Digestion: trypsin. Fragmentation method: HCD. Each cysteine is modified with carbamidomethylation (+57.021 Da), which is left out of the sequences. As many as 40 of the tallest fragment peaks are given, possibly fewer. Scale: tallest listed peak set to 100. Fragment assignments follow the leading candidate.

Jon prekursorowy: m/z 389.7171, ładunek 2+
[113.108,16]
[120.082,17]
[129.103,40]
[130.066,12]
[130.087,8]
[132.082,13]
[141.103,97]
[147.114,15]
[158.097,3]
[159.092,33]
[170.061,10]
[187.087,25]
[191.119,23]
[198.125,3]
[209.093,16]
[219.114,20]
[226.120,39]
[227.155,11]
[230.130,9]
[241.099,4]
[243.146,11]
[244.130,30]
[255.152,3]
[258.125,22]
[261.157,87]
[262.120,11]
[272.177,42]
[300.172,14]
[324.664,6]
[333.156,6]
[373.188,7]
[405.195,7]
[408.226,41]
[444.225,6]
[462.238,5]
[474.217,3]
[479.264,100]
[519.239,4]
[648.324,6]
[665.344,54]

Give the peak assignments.
120.082 [immonium F]; 129.103 [y1-H2O]; 130.087 [y1-NH3]; 147.114 [y1]; 159.092 [immonium W]; 191.119 [internal AF-CO]; 219.114 [internal AF]; 230.130 [internal WA-CO]; 243.146 [y2-H2O]; 244.130 [y2-NH3]; 258.125 [internal WA]; 261.157 [y2]; 262.120 [internal FN]; 272.177 [a2]; 300.172 [b2]; 324.664 [y5-NH3^2]; 333.156 [internal AFN]; 405.195 [internal WAF]; 408.226 [y3]; 462.238 [y4-NH3]; 479.264 [y4]; 519.239 [internal WAFN]; 648.324 [y5-NH3]; 665.344 [y5]

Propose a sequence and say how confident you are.
#1 IWAFNK, 0.99

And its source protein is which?
Bifunctional glutamate/proline--tRNA ligase (EPRS1, P07814), residues 492 to 497.

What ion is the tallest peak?
m/z: 479.264 | Ion: y4 | Description: the last 4 residues (AFNK), charge 1+

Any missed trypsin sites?
No.